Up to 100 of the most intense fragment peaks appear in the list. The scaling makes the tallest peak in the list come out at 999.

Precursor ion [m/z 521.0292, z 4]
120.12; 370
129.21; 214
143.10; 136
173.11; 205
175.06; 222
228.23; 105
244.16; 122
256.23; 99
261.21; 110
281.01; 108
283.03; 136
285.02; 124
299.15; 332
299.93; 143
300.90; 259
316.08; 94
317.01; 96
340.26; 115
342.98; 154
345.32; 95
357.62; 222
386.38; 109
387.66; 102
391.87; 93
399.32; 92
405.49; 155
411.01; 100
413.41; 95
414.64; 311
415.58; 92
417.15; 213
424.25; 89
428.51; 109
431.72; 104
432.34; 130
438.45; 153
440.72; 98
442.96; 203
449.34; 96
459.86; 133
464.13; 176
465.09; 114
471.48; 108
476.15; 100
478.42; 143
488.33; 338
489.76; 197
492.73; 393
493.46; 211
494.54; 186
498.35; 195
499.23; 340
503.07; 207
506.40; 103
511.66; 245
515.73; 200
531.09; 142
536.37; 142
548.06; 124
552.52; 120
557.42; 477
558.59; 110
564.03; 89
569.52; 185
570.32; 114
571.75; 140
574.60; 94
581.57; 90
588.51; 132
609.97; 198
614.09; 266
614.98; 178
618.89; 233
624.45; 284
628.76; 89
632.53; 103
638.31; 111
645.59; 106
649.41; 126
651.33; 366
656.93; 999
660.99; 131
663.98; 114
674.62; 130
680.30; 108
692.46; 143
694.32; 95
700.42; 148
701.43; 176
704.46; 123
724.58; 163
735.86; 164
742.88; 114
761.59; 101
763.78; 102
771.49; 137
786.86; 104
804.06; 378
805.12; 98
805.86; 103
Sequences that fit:
  IPYTHSGVLASALAMHKER	very high
PTMs: none | Elemental formula: C92H149N27O26S | Calculated monoisotopic mass: 2080.0888 Da | Error: -0.5 ppm | Matched intensity: 16% | Cleavages seen: 8 of 18 | From protein: D-alanine--D-alanine ligase (ddl, A9VWV8) | Precursor neutral mass: 2080.088 Da
Ion assignments:
175.06,y(1)
432.34,y(3)
700.42,y(5)
771.49,y(6)
557.42,y(10)++
614.09,y(11)++
804.06,y(15)++
656.93,y(18)+++

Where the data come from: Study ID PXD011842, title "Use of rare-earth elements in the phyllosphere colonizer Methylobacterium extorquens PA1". Organism of origin: Methylorubrum extorquens PA1. Sample details: strain: PA1; material: bacterial cells. The proteins were cleaved with trypsin. MS instrument: Orbitrap Fusion | fragmentation: HCD. Fragment tolerance: 0.5 m/z.